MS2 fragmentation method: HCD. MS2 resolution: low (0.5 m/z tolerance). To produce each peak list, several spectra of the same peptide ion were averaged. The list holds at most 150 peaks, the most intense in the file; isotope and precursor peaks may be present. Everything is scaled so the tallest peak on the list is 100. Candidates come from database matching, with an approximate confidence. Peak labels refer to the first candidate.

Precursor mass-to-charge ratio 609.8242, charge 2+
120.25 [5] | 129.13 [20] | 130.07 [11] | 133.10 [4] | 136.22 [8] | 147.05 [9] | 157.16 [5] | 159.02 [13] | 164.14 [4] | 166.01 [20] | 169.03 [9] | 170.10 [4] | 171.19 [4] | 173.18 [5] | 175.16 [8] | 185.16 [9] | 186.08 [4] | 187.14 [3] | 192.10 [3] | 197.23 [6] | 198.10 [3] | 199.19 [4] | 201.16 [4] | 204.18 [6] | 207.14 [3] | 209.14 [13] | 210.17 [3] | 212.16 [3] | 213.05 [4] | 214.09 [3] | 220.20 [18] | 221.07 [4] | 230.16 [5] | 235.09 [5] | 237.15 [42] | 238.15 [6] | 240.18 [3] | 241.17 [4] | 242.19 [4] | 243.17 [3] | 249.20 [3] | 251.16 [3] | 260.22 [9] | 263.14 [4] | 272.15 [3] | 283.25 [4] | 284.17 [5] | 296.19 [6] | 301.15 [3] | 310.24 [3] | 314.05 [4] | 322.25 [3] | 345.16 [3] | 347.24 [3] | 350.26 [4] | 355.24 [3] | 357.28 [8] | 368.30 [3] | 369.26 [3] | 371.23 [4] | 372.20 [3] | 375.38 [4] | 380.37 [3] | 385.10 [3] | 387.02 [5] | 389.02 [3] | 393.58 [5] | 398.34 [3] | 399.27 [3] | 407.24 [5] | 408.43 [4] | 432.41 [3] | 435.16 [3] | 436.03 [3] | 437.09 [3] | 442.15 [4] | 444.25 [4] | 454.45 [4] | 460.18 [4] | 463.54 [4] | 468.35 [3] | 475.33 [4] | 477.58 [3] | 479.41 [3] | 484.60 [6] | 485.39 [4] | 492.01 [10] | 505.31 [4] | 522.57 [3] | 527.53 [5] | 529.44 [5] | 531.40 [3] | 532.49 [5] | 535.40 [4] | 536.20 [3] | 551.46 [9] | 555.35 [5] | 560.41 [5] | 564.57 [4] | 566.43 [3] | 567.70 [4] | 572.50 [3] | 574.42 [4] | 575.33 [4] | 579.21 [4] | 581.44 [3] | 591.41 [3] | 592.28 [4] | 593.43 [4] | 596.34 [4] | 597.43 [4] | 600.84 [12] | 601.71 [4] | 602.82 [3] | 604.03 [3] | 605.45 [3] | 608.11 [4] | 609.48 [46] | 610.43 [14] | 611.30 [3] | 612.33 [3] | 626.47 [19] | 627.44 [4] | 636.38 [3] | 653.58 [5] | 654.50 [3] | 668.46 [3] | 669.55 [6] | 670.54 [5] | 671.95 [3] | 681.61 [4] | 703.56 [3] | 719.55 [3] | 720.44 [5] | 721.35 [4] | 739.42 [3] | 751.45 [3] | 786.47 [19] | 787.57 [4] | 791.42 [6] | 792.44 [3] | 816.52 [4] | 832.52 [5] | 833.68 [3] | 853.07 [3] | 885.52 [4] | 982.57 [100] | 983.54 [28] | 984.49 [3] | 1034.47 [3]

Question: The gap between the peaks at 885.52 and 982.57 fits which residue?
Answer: It works out to 97.05, which fits proline (P) (residue mass 97.05).

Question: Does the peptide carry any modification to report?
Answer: Yes, report carbamidomethylation on C5.

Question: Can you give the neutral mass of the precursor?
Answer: Subtract 1.00728 from the m/z and multiply the result by 2: 1217.634 Da.

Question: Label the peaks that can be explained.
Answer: 175.16: y1+, 626.47: y6+, 786.47: y7+, 885.52: y8+, 982.57: y9+, 492.01: y9++, 237.15: b2+, 593.43: b5+, 551.46: y10-H2O++, 220.20: b2-NH3+, 575.33: b5-H2O+, 209.14: a2+, 600.84: p-H2O++, 627.44: y6+ isotope, 983.54: y9+ isotope

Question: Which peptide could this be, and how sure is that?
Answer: VHPVC(+57.02)PPSLGR
Assignment confidence: 0.99
Lower-ranked matches: none

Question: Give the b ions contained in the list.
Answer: b2 and b5.

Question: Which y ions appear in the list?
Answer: y1, y6, y7, y8 and y9.